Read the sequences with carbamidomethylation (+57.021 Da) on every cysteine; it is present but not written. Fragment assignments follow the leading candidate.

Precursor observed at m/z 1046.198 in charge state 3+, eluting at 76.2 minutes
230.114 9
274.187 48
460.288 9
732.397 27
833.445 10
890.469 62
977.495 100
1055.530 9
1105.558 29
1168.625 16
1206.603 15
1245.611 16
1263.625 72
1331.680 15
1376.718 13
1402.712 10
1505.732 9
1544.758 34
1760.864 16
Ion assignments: 274.19 (y2), 460.29 (y4), 732.40 (y7), 833.45 (y8), 890.47 (y9), 977.50 (y10), 1105.56 (y11), 1206.60 (y12), 1263.63 (y13), 1376.72 (y14), 1505.73 (y15), 1055.53 (b10), 1168.63 (b11), 1331.68 (b12), 1402.71 (b13), 1760.86 (b17), 1245.61 (y13-H2O), 230.11 (int. TQ)
Candidate peptides:
- VLSSTSTEHILYASAAELGTQSGTSNASVVR: 0.99
Calculated monoisotopic mass: 3135.5684 Da
Share of listed intensity explained: 93%
Backbone bonds with an ion: 15 of 30
Precursor neutral mass: 3135.572 Da
Stretches of unproven order: V1-I10, S14-A16, S25-A27, S28-V29, V30-R31

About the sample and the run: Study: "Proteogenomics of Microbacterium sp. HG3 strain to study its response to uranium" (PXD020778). Biological source: Microbacterium sp. Conditions of this sample: strain: HG3. Cleavage enzyme: trypsin. Mass spectrometer: Q Exactive HF.